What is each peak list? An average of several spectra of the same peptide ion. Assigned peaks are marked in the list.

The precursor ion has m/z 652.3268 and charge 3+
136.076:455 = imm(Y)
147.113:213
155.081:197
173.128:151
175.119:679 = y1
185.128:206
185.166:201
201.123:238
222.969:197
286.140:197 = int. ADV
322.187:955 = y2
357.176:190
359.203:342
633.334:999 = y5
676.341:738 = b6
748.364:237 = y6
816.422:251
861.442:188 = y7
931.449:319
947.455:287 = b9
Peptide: GRIYADVN(+0.98)GFLDPVDFR
Estimated confidence: high, 90%
Other contenders: -
Matched intensity: 65% | Backbone bonds with an ion: 7 of 16 | Organism: Escherichia coli

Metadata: The sample was obtained from Escherichia coli. The technique used to fragment the peptides was HCD.